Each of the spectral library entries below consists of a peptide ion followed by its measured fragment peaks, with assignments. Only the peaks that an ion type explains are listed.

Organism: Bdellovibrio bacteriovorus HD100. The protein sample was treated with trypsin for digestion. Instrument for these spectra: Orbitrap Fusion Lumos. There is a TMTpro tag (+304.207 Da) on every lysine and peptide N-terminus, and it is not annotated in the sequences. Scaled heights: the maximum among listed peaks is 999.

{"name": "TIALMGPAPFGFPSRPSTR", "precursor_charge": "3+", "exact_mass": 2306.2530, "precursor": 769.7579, "ions": {"217.133": [155, "PF-CO internal"], "226.118": [93, "GPA internal"], "245.126": [96, "PF internal"], "302.149": [143, "PFG internal"], "305.214": [251, "cleaved tag"], "400.721": [117, "y7 2+"], "406.260": [298, "b1"], "460.251": [676, "y4"], "502.766": [85, "y9 2+"], "519.345": [320, "b2"], "590.381": [810, "b3"], "616.313": [178, "y11-NH3 2+"], "624.828": [354, "y11 2+"], "675.472": [83, "a4"], "703.465": [999, "b4"], "708.872": [301, "y13 2+"], "737.379": [476, "y14 2+"], "764.085": [393, "precursor-NH3 3+"], "783.407": [558, "y7-NH3"], "800.434": [131, "y7"], "802.900": [160, "y15 2+"], "803.403": [277, "y15 2+ 13C"], "834.508": [406, "b5"], "859.444": [142, "y16 2+"], "859.944": [222, "y16 2+ 13C"], "891.526": [952, "b6"], "894.961": [308, "y17 2+"], "930.478": [110, "y8-NH3"], "951.500": [243, "y18 2+"], "987.502": [337, "y9-NH3"], "1134.568": [148, "y10-NH3"], "1135.574": [155, "y10-NH3 13C"], "1231.619": [574, "y11-NH3"], "1248.635": [180, "y11"], "1399.709": [134, "y13-NH3"], "1400.710": [140, "y13-NH3 13C"], "1456.733": [332, "y14-NH3"], "1473.745": [151, "y14"], "1587.772": [113, "y15-NH3"], "1588.770": [183, "y15-NH3 13C"]}}
Reliability: 99%

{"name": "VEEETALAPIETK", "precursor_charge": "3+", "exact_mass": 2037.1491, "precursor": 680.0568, "ions": {"183.149": [364, "PI-CO internal"], "211.144": [183, "PI internal"], "305.214": [99, "cleaved tag"], "340.187": [125, "PIE internal"], "376.285": [31, "a1"], "388.743": [30, "y4-H2O 2+"], "404.283": [229, "b1"], "446.277": [268, "y5 2+"], "451.319": [427, "y1"], "505.328": [34, "a2"], "533.325": [301, "b2"], "552.367": [636, "y2"], "644.356": [23, "b3-H2O"], "662.367": [379, "b3"], "663.399": [159, "y3-H2O"], "763.411": [30, "a4"], "773.396": [23, "b4-H2O"], "791.410": [414, "b4"], "794.493": [227, "y4"], "873.539": [58, "y5-H2O"], "874.446": [371, "b5-H2O"], "891.546": [999, "y5"], "892.450": [324, "b5"], "935.495": [66, "a6"], "945.482": [226, "b6-H2O"], "962.588": [70, "y6"], "963.493": [875, "b6"], "1076.578": [262, "b7"], "1129.599": [37, "b8-H2O"], "1147.615": [226, "b8"]}}
Reliability: 99%

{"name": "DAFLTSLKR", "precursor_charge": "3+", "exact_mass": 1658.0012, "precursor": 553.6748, "ions": {"305.215": [404, "cleaved tag"], "420.241": [527, "b1"], "491.279": [487, "b2"], "547.670": [165, "precursor-H2O 3+"], "584.874": [175, "y7 2+"], "590.394": [156, "y2-NH3"], "610.352": [163, "a3"], "620.391": [999, "y8 2+"], "638.346": [796, "b3"], "891.555": [133, "y5-NH3"], "908.584": [274, "y5"], "921.505": [124, "b6-H2O"], "1021.666": [265, "y6"], "1168.736": [138, "y7"]}}
Reliability: 99%

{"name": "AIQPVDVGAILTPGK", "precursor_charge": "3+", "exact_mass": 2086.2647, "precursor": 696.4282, "ions": {"215.102": [13, "VD internal"], "215.138": [32, "LT internal"], "227.175": [18, "IL internal"], "228.134": [17, "VGA internal"], "242.149": [16, "IQ internal"], "272.124": [38, "DVG internal"], "303.200": [145, "y3 2+"], "312.154": [326, "PVD internal"], "353.724": [41, "y4 2+"], "376.251": [89, "b1"], "451.319": [116, "y1"], "468.244": [123, "PVDVG internal"], "489.335": [177, "b2"], "508.340": [167, "y2"], "539.281": [28, "PVDVGA internal"], "605.393": [865, "y3"], "617.393": [999, "b3"], "688.431": [16, "y4-H2O"], "706.440": [232, "y4"], "785.516": [14, "a5"], "801.513": [21, "y5-H2O"], "813.514": [107, "b5"], "819.523": [74, "y5"], "928.539": [231, "b6"], "932.606": [13, "y6"], "1027.609": [49, "b7"], "1084.632": [42, "b8"], "1127.670": [10, "a9"], "1155.665": [128, "b9"], "1268.748": [20, "b10"]}}
Reliability: 99%